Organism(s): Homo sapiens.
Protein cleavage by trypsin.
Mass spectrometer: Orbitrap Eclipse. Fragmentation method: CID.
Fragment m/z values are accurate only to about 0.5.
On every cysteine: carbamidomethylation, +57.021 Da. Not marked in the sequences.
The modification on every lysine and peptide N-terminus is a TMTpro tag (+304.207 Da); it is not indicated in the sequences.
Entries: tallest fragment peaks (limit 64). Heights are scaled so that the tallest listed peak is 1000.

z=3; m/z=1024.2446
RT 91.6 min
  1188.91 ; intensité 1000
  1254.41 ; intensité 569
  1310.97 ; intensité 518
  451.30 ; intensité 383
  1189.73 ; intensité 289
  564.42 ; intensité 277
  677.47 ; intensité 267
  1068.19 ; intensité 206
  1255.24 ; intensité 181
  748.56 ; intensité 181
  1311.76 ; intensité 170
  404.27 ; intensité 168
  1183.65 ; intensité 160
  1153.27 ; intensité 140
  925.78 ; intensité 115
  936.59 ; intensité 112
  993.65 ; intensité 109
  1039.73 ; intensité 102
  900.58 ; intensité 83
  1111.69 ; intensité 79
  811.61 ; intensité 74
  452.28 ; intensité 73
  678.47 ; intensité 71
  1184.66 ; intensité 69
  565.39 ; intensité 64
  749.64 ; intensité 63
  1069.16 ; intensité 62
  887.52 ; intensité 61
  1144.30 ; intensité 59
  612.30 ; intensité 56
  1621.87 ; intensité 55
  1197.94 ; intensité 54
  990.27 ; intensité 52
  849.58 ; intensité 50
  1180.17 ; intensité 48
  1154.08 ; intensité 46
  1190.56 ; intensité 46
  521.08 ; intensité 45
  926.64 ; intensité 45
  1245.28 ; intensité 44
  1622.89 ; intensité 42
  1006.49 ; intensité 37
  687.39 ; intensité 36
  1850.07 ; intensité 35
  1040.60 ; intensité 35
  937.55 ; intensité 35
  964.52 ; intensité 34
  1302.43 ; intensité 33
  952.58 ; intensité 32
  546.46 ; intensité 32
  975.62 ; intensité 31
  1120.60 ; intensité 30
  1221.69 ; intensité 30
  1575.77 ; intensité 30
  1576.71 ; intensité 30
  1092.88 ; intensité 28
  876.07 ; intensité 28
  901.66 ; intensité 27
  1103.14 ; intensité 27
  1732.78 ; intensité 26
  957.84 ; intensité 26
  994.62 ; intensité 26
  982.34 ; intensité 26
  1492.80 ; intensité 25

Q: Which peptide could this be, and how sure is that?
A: VPGEAEQPAPELVEVEVGSTALLK 99%

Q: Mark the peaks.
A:
ion	m/z
y1 +K	451.30
y2 +L	564.42
y3 +L	677.47
y4 +A	748.56
y5 +T	849.58
y6 +S	936.59
y7 +G	993.65
y9 +EV	1221.69
b1 +V	404.27
b4 +PGE	687.39
b6 +AE	887.52
b9 +QPA	1183.65
b13	1621.87
b13²⁺	811.61
b14²⁺ +E	876.07
b15 +V	1850.07
b15²⁺	925.78
b17²⁺ +EV	1039.73
b18²⁺ +G	1068.19
b19²⁺ +S	1111.69
b22²⁺ +TAL	1254.41
b23²⁺ +L	1310.97
y2-H2O	546.46
y7-H2O	975.62
b20-H2O²⁺	1153.27
b21-H2O²⁺	1188.91
b22-H2O²⁺	1245.28
y1 isotope	452.28
y2 isotope	565.39
y3 isotope	678.47
y4 isotope	749.64
y6 isotope	937.55
y7 isotope	994.62
b9 isotope	1184.66
b13 isotope	1622.89

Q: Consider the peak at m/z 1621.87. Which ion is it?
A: The identity of the m/z 1621.87 peak is b13: the first 13 residues (VPGEAEQPAPELV), charge 1+.

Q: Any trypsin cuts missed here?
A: Missed cleavages: none.

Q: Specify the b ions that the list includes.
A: b1, b4, b6, b9, b13, b14, b15, b17, b18, b19, b22 and b23.